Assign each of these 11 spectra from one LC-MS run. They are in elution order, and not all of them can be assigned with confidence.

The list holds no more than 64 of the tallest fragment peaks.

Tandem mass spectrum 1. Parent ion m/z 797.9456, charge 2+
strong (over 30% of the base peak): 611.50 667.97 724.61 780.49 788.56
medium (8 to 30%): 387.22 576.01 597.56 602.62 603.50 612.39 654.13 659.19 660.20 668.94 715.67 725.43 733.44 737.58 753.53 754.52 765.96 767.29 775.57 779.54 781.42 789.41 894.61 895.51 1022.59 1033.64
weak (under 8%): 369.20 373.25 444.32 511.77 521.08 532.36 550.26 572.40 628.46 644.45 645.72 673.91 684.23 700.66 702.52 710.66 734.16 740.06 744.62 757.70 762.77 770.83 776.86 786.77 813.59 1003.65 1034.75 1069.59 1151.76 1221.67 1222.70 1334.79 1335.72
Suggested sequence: TRGSNQHLQQALLK at M+1 (0.99)
Modified residues: none | Neutral mass: 1593.877 Da (M+1 peak) | Residues the ladder does not order: T1-Q6
Annotation: 373.25 = y3; 444.32 = y4; 572.40 = y5; 700.66 = y6; 813.59 = y7; 644.45 = b6; 894.61 = b8; 1022.59 = b9; 576.01 = b10(2+); 1221.67 = b11; 611.50 = b11(2+); 1334.79 = b12; 667.97 = b12(2+); 724.61 = b13(2+); 788.56 = precursor-H2O(2+); 895.51 = b8 iso1; 1222.70 = b11 iso1; 1335.72 = b12 iso1

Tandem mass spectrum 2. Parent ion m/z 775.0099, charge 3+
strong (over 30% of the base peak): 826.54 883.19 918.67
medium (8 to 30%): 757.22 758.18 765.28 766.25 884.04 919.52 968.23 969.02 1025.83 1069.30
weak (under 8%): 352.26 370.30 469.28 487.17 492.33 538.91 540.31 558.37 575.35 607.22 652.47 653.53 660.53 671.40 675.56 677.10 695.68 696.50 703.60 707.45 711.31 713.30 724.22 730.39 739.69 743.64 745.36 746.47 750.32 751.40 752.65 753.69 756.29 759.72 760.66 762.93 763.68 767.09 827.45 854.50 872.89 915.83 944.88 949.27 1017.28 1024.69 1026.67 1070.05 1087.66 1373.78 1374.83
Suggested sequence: GGASDVAIDDDDDEKLVDEESK at M+1 (0.99)
Modified residues: none | Neutral mass: 2322.008 Da (M+1 peak) | Residues the ladder does not order: G1-A3, D11-V17, E19-K22
Annotation: 492.33 = y4; 607.22 = y5; 711.31 = y12(2+); 826.54 = y14(2+); 883.19 = y15(2+); 918.67 = y16(2+); 968.23 = y17(2+); 1025.83 = y18(2+); 1069.30 = y19(2+); 487.17 = b6; 558.37 = b7; 671.40 = b8; 540.31 = b7-H2O

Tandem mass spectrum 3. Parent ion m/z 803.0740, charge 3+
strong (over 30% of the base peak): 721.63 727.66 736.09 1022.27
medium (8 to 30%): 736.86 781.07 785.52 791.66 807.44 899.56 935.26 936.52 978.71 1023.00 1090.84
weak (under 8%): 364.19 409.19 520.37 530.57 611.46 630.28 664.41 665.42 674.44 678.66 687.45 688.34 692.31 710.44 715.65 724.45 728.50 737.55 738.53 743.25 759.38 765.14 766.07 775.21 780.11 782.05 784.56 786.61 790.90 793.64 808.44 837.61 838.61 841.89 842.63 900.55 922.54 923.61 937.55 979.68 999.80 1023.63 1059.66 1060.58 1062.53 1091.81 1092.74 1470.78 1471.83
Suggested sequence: IIHSSADLVPGGSIHDPVSDFSR at M+1 (0.99)
Modified residues: none | Neutral mass: 2406.200 Da (M+1 peak) | Residues the ladder does not order: S13-I14, S19-D20, F21-R23
Annotation: 409.19 = y3; 611.46 = y5; 710.44 = y6; 807.44 = y7; 922.54 = y8; 1059.66 = y9; 630.28 = y11(2+); 687.45 = y13(2+); 1470.78 = y14; 736.09 = y14(2+); 785.52 = y15(2+); 841.89 = y16(2+); 899.56 = y17(2+); 935.26 = y18(2+); 978.71 = y19(2+); 1022.27 = y20(2+); 1090.84 = y21(2+); 727.66 = y21(3+); 364.19 = b3; 724.45 = b7; 837.61 = b8; 936.52 = b9; 674.44 = b14(2+); 999.80 = b20(2+); 692.31 = y6-H2O; 721.63 = y21-H2O(3+); 520.37 = b5-H2O; 791.66 = b16-H2O(2+); 838.61 = b8 iso1; 923.61 = y8 iso1; 937.55 = b9 iso1; 1060.58 = y9 iso1; 1471.83 = y14 iso1

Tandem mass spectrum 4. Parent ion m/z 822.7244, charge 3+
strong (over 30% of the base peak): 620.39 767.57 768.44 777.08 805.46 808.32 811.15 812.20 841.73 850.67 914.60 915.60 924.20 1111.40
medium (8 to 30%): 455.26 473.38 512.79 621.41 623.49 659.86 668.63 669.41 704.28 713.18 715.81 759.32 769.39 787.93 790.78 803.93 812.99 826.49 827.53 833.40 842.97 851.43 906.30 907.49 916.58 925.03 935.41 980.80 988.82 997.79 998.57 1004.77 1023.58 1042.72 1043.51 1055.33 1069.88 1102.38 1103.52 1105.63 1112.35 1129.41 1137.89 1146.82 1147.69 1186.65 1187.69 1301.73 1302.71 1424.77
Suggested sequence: GTVAMAHSAPNQN[Deamidated]GSQFFFNLAR (0.90)
Modified residues: deamidation on N13 | Neutral mass: 2465.151 Da | Residues the ladder does not order: T2-A4, M5-A9, P10-N11, G14-S15, N20-L21
Annotation: 473.38 = y4; 620.39 = y5; 767.57 = y6; 914.60 = y7; 1042.72 = y8; 1186.65 = y10; 1301.73 = y11; 715.81 = y12(2+); 1069.88 = y19(2+); 803.93 = y22(3+); 826.49 = b9; 1424.77 = b15; 713.18 = b15(2+); 777.08 = b16(2+); 850.67 = b17(2+); 924.20 = b18(2+); 997.79 = b19(2+); 1111.40 = b21(2+); 1146.82 = b22(2+); 455.26 = y4-H2O; 841.73 = b17-H2O(2+); 621.41 = y5 iso1; 768.44 = y6 iso1; 915.60 = y7 iso1; 1187.69 = y10 iso1; 1302.71 = y11 iso1

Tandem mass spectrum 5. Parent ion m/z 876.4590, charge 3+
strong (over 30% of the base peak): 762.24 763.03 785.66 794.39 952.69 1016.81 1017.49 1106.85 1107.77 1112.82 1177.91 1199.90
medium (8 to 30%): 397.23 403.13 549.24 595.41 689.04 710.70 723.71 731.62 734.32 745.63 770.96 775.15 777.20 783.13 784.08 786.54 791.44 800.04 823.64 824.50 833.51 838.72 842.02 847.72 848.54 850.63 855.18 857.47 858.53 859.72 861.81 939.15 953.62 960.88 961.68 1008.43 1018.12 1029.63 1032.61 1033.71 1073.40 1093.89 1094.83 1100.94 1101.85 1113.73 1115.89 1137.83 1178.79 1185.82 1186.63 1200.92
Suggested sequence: RMDWNTEETGRLPLGFKPTPAPL at M+1 (0.50); or RMDWN[Deamidated]TEETGRLPLGFKPTPAPL (0.15)
Either deamidation, or the instrument picked a heavier isotope.
Neutral mass: 2626.355 Da (M+1 peak)
Annotation, assuming the first: 397.23 = y4; 595.41 = y6; 1137.83 = y11; 783.13 = y15(2+); 847.72 = y16(2+); 1112.82 = y20(2+); 403.13 = b3; 689.04 = b11(2+); 745.63 = b12(2+); 850.63 = b14(2+); 952.69 = b16(2+); 1016.81 = b17(2+); 1115.89 = b19(2+); 1199.90 = b21(2+)

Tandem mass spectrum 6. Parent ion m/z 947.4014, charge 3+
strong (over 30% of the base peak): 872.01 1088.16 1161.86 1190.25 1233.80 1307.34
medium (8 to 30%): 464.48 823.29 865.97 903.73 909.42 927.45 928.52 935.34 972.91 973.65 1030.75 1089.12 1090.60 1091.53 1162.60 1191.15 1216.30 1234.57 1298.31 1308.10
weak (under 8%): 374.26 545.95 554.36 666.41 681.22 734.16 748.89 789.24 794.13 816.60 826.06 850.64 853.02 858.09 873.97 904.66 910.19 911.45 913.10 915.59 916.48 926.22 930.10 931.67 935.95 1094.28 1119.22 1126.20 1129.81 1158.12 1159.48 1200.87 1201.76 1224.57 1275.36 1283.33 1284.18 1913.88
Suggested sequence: LLFSGFDDDDM[Oxidation]AC[Carbamidomethyl]FVYPEHSSDAGK at M+1 (0.99)
Modified residues: oxidation on M11 and carbamidomethylation on C13 | Neutral mass: 2839.182 Da (M+1 peak) | Residues the ladder does not order: M11-A12, C13-F14, P17-D22, A23-K25
Annotation: 927.45 = y9; 464.48 = y9(2+); 1090.60 = y10; 545.95 = y10(2+); 748.89 = y13(2+); 858.09 = y15(2+); 915.59 = y16(2+); 972.91 = y17(2+); 1030.75 = y18(2+); 1088.16 = y19(2+); 1161.86 = y20(2+); 1190.25 = y21(2+); 1233.80 = y22(2+); 1307.34 = y23(2+); 872.01 = y23(3+); 374.26 = b3; 826.06 = b14(2+); 1283.33 = b22(2+); 1224.57 = y22-H2O(2+); 903.73 = y24-H2O(3+) or y24-NH3(3+); 909.42 = y9-H2O or y24(3+); 1298.31 = y23-H2O(2+) or y23-NH3(2+); 928.52 = y9 iso1; 1091.53 = y10 iso1

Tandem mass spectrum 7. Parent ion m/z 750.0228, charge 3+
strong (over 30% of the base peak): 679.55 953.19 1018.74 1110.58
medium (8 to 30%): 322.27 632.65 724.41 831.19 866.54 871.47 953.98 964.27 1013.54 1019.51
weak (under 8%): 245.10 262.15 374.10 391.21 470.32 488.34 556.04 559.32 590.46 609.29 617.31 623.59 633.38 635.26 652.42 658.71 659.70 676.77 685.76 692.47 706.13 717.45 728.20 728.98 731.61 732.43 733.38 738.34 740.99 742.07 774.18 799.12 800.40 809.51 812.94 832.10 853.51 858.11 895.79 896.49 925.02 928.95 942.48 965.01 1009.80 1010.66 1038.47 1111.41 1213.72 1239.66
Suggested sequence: VIMNEN[Deamidated]YSRPSFWVSDFR (0.65); or VIMN[Deamidated]ENYSRPSFWVSDFR (0.25)
The site of the modification is ambiguous.
Neutral mass: 2247.047 Da
Annotation, assuming the first: 322.27 = y2; 809.51 = y6; 692.47 = y11(2+); 831.19 = y13(2+); 953.19 = y15(2+); 1018.74 = y16(2+); 679.55 = y16(3+); 964.27 = b16(2+)

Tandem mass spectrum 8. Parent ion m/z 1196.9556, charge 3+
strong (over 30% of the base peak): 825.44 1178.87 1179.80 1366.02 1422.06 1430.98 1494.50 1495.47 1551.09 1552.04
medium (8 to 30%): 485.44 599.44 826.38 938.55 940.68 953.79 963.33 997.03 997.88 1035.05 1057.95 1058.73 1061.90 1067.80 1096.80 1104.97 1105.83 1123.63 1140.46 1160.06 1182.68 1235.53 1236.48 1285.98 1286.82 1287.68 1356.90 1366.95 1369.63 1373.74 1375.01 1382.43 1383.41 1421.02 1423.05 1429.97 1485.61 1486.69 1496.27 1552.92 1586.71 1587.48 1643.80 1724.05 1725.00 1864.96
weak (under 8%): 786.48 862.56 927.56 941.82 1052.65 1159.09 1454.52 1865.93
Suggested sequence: LGMDAIEQC[Carbamidomethyl]TLFSELRPGGLLYGKLPENPNVR at M+1 (0.99)
Modified residues: carbamidomethylation on C9 | Neutral mass: 3587.845 Da (M+1 peak) | Residues the ladder does not order: G2-M3, E14-L15, P17-Y22, G23-K24, N30-R32
Annotation: 485.44 = y4; 599.44 = y5; 825.44 = y7; 938.55 = y8; 1123.63 = y10; 1724.05 = y16; 862.56 = y16(2+); 940.68 = y17(2+); 1061.90 = y19(2+); 1104.97 = y20(2+); 1178.87 = y21(2+); 786.48 = y21(3+); 1235.53 = y22(2+); 1285.98 = y23(2+); 1366.02 = y24(2+); 1429.97 = y25(2+); 953.79 = y25(3+); 1494.50 = y26(2+); 1551.09 = y27(2+); 1586.71 = y28(2+); 1057.95 = y28(3+); 1643.80 = y29(2+); 1159.09 = y31(3+); 1864.96 = b16; 1382.43 = b25(2+); 1430.98 = b26(2+); 1495.47 = b27(2+); 1067.80 = b29(3+); 1052.65 = y19-H2O(2+); 1356.90 = y24-H2O(2+); 1421.02 = y25-H2O(2+); 1422.06 = b26-H2O(2+); 1552.04 = b28(2+) or y14-H2O; 826.38 = y7 iso1; 1725.00 = y16 iso1; 1865.93 = b16 iso1

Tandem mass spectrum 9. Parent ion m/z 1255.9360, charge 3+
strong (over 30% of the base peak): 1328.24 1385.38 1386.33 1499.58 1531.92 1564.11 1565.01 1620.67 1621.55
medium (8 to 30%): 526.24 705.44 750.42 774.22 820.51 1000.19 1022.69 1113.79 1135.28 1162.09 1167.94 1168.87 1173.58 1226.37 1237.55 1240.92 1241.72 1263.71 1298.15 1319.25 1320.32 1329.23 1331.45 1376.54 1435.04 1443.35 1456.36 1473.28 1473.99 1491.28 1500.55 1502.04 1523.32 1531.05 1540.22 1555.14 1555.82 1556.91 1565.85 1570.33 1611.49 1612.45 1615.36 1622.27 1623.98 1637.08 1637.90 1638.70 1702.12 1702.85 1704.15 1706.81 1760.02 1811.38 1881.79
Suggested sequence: TFNYLELDDWLEAIRPN[Deamidated]EAYYRGDDVLSC[Carbamidomethyl]VK (0.85)
Modified residues: deamidation on N17 and carbamidomethylation on C29 | Neutral mass: 3764.786 Da | Residues the ladder does not order: T1-N3, W10-D24, V26-K31
Annotation: 705.44 = y6; 820.51 = y7; 1328.24 = y22(2+); 1385.38 = y23(2+); 1443.35 = y24(2+); 1499.58 = y25(2+); 1564.11 = y26(2+); 1620.67 = y27(2+); 1702.12 = y28(2+); 526.24 = b4; 1473.99 = b24(2+); 1531.05 = b25(2+); 1319.25 = y22-H2O(2+); 750.42 = b6-H2O; 1706.81 = b14-NH3

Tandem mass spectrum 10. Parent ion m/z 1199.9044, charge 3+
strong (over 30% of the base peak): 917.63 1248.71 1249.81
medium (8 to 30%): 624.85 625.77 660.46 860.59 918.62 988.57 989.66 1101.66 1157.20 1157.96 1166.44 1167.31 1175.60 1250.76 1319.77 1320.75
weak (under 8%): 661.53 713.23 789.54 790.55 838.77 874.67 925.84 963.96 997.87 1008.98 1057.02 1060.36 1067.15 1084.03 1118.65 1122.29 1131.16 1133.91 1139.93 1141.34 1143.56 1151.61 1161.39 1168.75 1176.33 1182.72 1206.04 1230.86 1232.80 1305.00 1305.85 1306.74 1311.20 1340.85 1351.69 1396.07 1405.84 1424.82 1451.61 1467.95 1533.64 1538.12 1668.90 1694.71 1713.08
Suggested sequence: WESGLGAHLTEELISSAFSDFAPYAGAEQQQTR at M+1 (0.90)
Modified residues: none | Neutral mass: 3596.691 Da (M+1 peak) | Residues the ladder does not order: W1-F18, S19-F21, Q29-R33
Annotation: 660.46 = y5; 789.54 = y6; 860.59 = y7; 917.63 = y8; 988.57 = y9; 1151.61 = y10; 1248.71 = y11; 624.85 = y11(2+); 1319.77 = y12; 1668.90 = y15; 1340.85 = b25(2+); 1405.84 = b13-H2O; 1166.44 = b22-H2O(2+); 661.53 = y5 iso1; 790.55 = y6 iso1; 918.62 = y8 iso1; 989.66 = y9 iso1; 1249.81 = y11 iso1; 1320.75 = y12 iso1

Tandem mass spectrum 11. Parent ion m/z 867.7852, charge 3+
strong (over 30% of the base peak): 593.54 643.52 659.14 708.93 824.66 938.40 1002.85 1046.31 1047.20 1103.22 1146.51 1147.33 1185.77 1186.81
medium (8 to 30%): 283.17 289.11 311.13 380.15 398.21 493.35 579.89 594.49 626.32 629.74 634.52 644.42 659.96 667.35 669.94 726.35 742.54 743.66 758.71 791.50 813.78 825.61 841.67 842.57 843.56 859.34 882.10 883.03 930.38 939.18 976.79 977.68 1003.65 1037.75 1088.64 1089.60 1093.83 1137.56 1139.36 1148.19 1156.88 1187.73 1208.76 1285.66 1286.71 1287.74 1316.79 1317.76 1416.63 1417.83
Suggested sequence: YFSLSQLDPLVMPSC[Carbamidomethyl]VVQLLAAK with a sodium ion in place of a proton (+21.982 Da); the site is not settled (0.90)
Neutral mass: 2600.334 Da
Annotation: 289.11 = y3; 742.54 = y7; 841.67 = y8; 1088.64 = y10; 1185.77 = y11; 593.54 = y11(2+); 1316.79 = y12; 659.14 = y12(2+); 813.78 = y15(2+); 882.10 = y16(2+); 938.40 = y17(2+); 1002.85 = y18(2+); 1046.31 = y19(2+); 1146.51 = y21(2+); 311.13 = b2; 398.21 = b3; 726.35 = b6; 1285.66 = b11; 1416.63 = b12; 1093.83 = y20-H2O(2+); 380.15 = b3-H2O; 493.35 = b4-H2O; 634.52 = b11-H2O(2+); 283.17 = a2; 643.52 = y6 or b11(2+); 930.38 = b16(2+) or y17-NH3(2+); 743.66 = y7 iso1; 1186.81 = y11 iso1; 1417.83 = b12 iso1

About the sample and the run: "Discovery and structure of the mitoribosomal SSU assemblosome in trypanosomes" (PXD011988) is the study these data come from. Material from Trypanosoma brucei brucei TREU927 was analysed. Recorded for this sample: strain: TREU927; material: affinity-purified mitoribosomal small subunit assembly intermediate. Proteins were cut into peptides with trypsin. Mass spectrometer: LTQ Orbitrap Elite. Fragments were measured at unit resolution, so match them within 0.5 m/z.